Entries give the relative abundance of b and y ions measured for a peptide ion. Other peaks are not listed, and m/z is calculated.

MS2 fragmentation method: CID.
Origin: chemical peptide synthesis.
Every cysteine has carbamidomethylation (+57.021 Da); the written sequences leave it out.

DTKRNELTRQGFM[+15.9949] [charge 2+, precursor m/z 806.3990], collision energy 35
1114.5963 : 330 [b9+]
1111.5200 : 549 [y9+]
997.4772 : 220 [y8+]
958.4952 : 110 [b8+]
868.4346 : 879 [y7+]
857.4476 : 220 [b7+]
755.3505 : 330 [y6+]
748.8856 : 10000 [y12++]
744.3635 : 1758 [b6+]
723.8760 : 1978 [b12++]
698.3617 : 549 [y11++]
654.3028 : 330 [y5+]
650.3419 : 439 [b11++]
634.3142 : 330 [y10++]
621.8311 : 330 [b10++]
615.3209 : 330 [b5+]
557.8018 : 439 [b9++]
556.2637 : 220 [y9++]
501.2780 : 220 [b4+]
498.2017 : 220 [y4+]

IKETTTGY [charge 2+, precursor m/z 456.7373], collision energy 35
799.3832 : 3501 [y7+]
731.3934 : 7202 [b7+]
674.3719 : 6699 [b6+]
671.2883 : 10000 [y6+]
573.3243 : 3799 [b5+]
542.2457 : 2000 [y5+]
472.2766 : 5400 [b4+]
441.1980 : 6099 [y4+]
371.2289 : 2400 [b3+]
366.2003 : 500 [b7++]
340.1503 : 4099 [y3+]
242.1863 : 6602 [b2+]
239.1026 : 6802 [y2+]
182.0812 : 6299 [y1+]

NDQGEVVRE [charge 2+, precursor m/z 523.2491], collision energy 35
931.4479 : 200 [y8+]
898.4377 : 3501 [b8+]
816.4210 : 6001 [y7+]
742.3366 : 3601 [b7+]
688.3624 : 10000 [y6+]
643.2682 : 2000 [b6+]
631.3409 : 1801 [y5+]
544.1998 : 1700 [b5+]
502.2984 : 4500 [y4+]
466.2276 : 2400 [y8++]
449.7225 : 6699 [b8++]
415.1572 : 1200 [b4+]
408.7141 : 3101 [y7++]
403.2299 : 4900 [y3+]
358.1357 : 3101 [b3+]
304.1616 : 9199 [y2+]
230.0771 : 2400 [b2+]

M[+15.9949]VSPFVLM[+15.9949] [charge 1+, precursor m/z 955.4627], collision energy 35
790.4167 : 6401 [b7+]
709.3589 : 3899 [y6+]
677.3327 : 5200 [b6+]
622.3269 : 10000 [y5+]
578.2643 : 1200 [b5+]
525.2741 : 100 [y4+]
431.1959 : 500 [b4+]
378.2057 : 300 [y3+]
334.1431 : 300 [b3+]
279.1373 : 200 [y2+]

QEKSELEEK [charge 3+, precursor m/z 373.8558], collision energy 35
518.2820 : 300 [y4+]
496.2508 : 200 [y8++]
487.2273 : 200 [b8++]
431.7295 : 200 [y7++]
422.7060 : 300 [b7++]
405.1980 : 400 [y3+]
367.6820 : 10000 [y6++]
358.1847 : 300 [b6++]
301.6426 : 200 [b5++]
276.1554 : 400 [y2+]
259.6447 : 200 [y4++]
258.1085 : 200 [b2+]
147.1128 : 100 [y1+]

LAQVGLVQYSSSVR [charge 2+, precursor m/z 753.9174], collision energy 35
1332.7158 : 400 [b13+]
1322.7063 : 200 [y12+]
1233.6473 : 300 [b12+]
1194.6477 : 2900 [y11+]
1146.6154 : 500 [b11+]
1095.5793 : 9502 [y10+]
1059.5834 : 2500 [b10+]
1038.5579 : 2900 [y9+]
972.5513 : 2100 [b9+]
925.4738 : 8501 [y8+]
826.4053 : 10000 [y7+]
809.4880 : 2300 [b8+]
698.3468 : 5698 [y6+]
697.3754 : 600 [y13++]
681.4294 : 4099 [b7+]
661.8568 : 3899 [y12++]
597.8275 : 300 [y11++]
582.3610 : 3000 [b6+]
535.2834 : 3899 [y5+]
469.2769 : 800 [b5+]
463.2405 : 100 [y8++]
448.2514 : 3701 [y4+]
413.7063 : 300 [y7++]
412.2554 : 1300 [b4+]
361.2194 : 1200 [y3+]
313.1870 : 1899 [b3+]
274.1874 : 300 [y2+]

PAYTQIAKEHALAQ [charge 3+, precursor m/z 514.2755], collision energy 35
867.4683 : 300 [y8+]
796.4312 : 300 [y7+]
745.3879 : 400 [b7+]
722.3832 : 2000 [y13++]
697.8750 : 10000 [b13++]
686.8646 : 2200 [y12++]
674.3508 : 800 [b6+]
668.3362 : 200 [y6+]
662.3564 : 5098 [b12++]
605.3329 : 2400 [y11++]
570.2958 : 800 [b10++]
561.2667 : 1000 [b5+]
554.8091 : 100 [y10++]
501.7664 : 100 [b9++]
490.7798 : 300 [y9++]
434.2378 : 300 [y8++]
433.2082 : 500 [b4+]
402.2347 : 200 [y4+]
398.7192 : 300 [y7++]
332.1605 : 400 [b3+]
331.1976 : 200 [y3+]
218.1135 : 1000 [y2+]
169.0972 : 300 [b2+]
147.0764 : 300 [y1+]

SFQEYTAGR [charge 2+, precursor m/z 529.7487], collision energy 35
884.3785 : 200 [b8+]
827.3570 : 800 [b7+]
824.3897 : 5898 [y7+]
756.3199 : 1200 [b6+]
696.3311 : 6401 [y6+]
655.2722 : 1801 [b5+]
567.2885 : 4199 [y5+]
492.2089 : 2400 [b4+]
486.2327 : 500 [y8++]
412.6985 : 10000 [y7++]
404.2252 : 9302 [y4+]
363.1663 : 1100 [b3+]
303.1775 : 2100 [y3+]
284.1479 : 200 [y5++]
235.1077 : 2000 [b2+]
232.1404 : 1700 [y2+]
175.1190 : 300 [y1+]

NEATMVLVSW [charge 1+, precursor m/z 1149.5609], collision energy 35
945.4710 : 7202 [b9+]
858.4390 : 10000 [b8+]
835.4382 : 200 [y7+]
759.3705 : 3701 [b7+]
734.3906 : 200 [y6+]
646.2865 : 1899 [b6+]
603.3501 : 400 [y5+]

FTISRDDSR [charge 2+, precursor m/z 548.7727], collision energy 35
922.4265 : 300 [b8+]
835.3945 : 10000 [b7+]
735.3380 : 100 [y6+]
720.3675 : 2100 [b6+]
605.3406 : 200 [b5+]
492.2049 : 400 [y4+]
475.2385 : 200 [y8++]
424.7147 : 200 [y7++]
377.1779 : 1600 [y3+]
324.6566 : 100 [y5++]
262.1510 : 6401 [y2+]
249.1234 : 200 [b2+]
246.6061 : 200 [y4++]
175.1190 : 300 [y1+]

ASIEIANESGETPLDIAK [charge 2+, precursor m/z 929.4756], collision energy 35
1711.8385 : 700 [b17+]
1640.8014 : 1600 [b16+]
1586.7908 : 200 [y15+]
1527.7173 : 700 [b15+]
1457.7482 : 1200 [y14+]
1412.6903 : 900 [b14+]
1344.6642 : 4099 [y13+]
1273.6271 : 4199 [y12+]
1202.5536 : 4099 [b12+]
1159.5841 : 2200 [y11+]
1101.5059 : 3000 [b11+]
1030.5415 : 7700 [y10+]
972.4633 : 300 [b10+]
943.5095 : 4500 [y9+]
915.4418 : 1400 [b9+]
893.9571 : 100 [y17++]
886.4880 : 1200 [y8+]
850.4411 : 400 [y16++]
828.4098 : 2300 [b8+]
793.8990 : 1000 [y15++]
757.4454 : 7300 [y7+]
729.3777 : 300 [y14++]
699.3672 : 500 [b7+]
656.3978 : 10000 [y6+]
585.3243 : 700 [b6+]
559.3450 : 100 [y5+]
514.2871 : 800 [b5+]
472.2584 : 100 [y9++]
446.2609 : 1200 [y4+]
401.2031 : 500 [b4+]
331.2340 : 500 [y3+]

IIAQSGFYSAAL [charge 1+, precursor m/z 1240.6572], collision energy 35
1127.5731 : 300 [y11+]
1109.5626 : 10000 [b11+]
1038.5255 : 5000 [b10+]
1014.4891 : 2100 [y10+]
967.4883 : 1300 [b9+]
943.4520 : 1000 [y9+]
880.4564 : 2200 [b8+]
815.3934 : 600 [y8+]
728.3614 : 200 [y7+]
717.3930 : 800 [b7+]
671.3399 : 200 [y6+]
524.2715 : 200 [y5+]

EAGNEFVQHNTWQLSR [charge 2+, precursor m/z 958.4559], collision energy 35
1741.7928 : 286 [b15+]
1654.7609 : 571 [b14+]
1541.6768 : 571 [b13+]
1415.7179 : 2285 [y11+]
1413.6182 : 571 [b12+]
1268.6494 : 3999 [y10+]
1227.5389 : 857 [b11+]
1169.5811 : 9712 [y9+]
1126.4912 : 1143 [b10+]
1041.5225 : 10000 [y8+]
1012.4483 : 1714 [b9+]
904.4636 : 6001 [y7+]
893.9346 : 2571 [y15++]
875.3893 : 571 [b8+]
858.4161 : 2571 [y14++]
829.9053 : 1143 [y13++]
790.4206 : 2571 [y6+]
772.8839 : 857 [y12++]
747.3308 : 571 [b7+]
708.3625 : 2285 [y11++]
689.3729 : 2000 [y5+]
648.2624 : 286 [b6+]
585.2941 : 857 [y9++]
503.2936 : 1428 [y4+]
375.2350 : 857 [y3+]